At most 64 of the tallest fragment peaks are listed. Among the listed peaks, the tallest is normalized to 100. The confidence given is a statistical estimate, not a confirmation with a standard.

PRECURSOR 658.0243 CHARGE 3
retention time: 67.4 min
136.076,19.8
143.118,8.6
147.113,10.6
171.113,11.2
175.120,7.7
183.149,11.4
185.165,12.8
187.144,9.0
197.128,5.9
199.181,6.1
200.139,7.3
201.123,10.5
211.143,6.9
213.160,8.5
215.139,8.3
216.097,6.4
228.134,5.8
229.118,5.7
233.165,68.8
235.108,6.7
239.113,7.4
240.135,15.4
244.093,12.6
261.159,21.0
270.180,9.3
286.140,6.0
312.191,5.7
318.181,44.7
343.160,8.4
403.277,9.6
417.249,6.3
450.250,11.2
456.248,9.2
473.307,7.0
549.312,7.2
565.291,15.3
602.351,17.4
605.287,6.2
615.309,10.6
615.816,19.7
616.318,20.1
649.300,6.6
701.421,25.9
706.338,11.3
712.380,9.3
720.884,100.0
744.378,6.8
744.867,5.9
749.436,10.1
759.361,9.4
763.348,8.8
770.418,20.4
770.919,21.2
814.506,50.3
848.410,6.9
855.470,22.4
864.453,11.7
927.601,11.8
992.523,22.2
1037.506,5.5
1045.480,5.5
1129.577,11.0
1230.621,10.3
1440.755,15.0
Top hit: GSLSETIDNQILVENIVK
Confidence: highly likely
Alternatives: none
Modified residues: none | Theoretical neutral mass: 1971.0524 Da | Precursor mass error: -0.7 ppm | Bonds covered: 6 of 17 | From protein: PDZ and LIM domain protein Zasp (PSYICH_LOCUS8488, A0A9P0CZ39) | Position in protein: 485-502 | Species: Psylliodes chrysocephalus | Residues the ladder does not order: G1-Q10, N15-V17
What each peak is: y(1) = 147.113, y(4) = 473.307, y(5) = 602.351, y(6) = 701.421, y(7) = 814.506, b(10) = 1045.480, b(3)-H2O = 240.135

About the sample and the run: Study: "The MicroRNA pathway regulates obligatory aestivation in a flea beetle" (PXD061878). This sample is of Psylliodes chrysocephalus origin. Sample details: material: whole body, adult females (pool of 4). Proteolytic enzyme: trypsin. The instrument in this experiment was Q Exactive; ions were fragmented by HCD.